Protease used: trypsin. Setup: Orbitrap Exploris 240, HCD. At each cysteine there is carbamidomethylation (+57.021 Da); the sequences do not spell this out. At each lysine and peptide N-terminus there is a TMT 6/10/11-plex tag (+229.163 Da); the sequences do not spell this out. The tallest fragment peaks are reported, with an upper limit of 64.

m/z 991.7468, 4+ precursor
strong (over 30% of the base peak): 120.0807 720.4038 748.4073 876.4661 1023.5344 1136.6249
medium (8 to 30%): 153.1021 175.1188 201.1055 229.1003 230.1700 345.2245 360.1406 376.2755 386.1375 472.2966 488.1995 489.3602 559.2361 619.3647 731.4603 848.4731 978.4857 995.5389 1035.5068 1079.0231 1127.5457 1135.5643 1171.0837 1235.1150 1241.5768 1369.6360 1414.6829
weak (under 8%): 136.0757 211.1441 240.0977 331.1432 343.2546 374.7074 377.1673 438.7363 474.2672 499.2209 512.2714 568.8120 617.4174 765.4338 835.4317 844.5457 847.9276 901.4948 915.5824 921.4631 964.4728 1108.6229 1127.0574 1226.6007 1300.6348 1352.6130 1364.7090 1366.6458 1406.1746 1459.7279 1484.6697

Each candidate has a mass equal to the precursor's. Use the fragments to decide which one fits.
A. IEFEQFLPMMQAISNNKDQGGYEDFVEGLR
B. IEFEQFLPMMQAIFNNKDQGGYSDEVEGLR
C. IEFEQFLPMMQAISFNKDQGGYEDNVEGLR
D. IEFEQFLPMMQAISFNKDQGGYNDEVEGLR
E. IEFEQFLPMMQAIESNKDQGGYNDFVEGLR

A, peptide IEFEQFLPMMQAISNNKDQGGYEDFVEGLR. The b and y ions that match come to 27 for A, 17 for B, 18 for C, 18 for D and 20 for E.

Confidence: 99%
Annotation:
mz,ion
876.4661,b(5)
120.0807,Imm-F
1023.5344,b(6)
1136.6249,b(7)
720.4038,y(6)
748.4073,b(4)
619.3647,b(3)
229.1003,int. PM
1079.0231,y(17)^2+
1135.5643,y(18)^2+
201.1055,int. PM-28
472.2966,b(2)
1414.6829,y(23)^2+
1171.0837,y(19)^2+
995.5389,a(6)
230.1700,whole tag
345.2245,y(3)
488.1995,int. PMMQ
559.2361,int. PMMQA
1369.6360,y(12)
175.1188,y(1)
1035.5068,y(16)^2+
848.4731,a(5)
1241.5768,y(11)
1235.1150,y(20)^2+
1127.5457,y(9)
360.1406,int. PMM
978.4857,y(15)^2+
1300.6348,y(21)^2+
835.4317,y(7)
1352.6130,y(12)-17
331.1432,int. MQA
1226.6007,y(20)-17^2+
1108.6229,a(7)
343.2546,b(1)
921.4631,y(14)^2+
474.2672,y(4)
964.4728,y(8)
1406.1746,y(23)-17^2+
1364.7090,b(9)
136.0757,Imm-Y
1127.0574,y(18)-17^2+
211.1441,int. LP
1484.6697,y(13)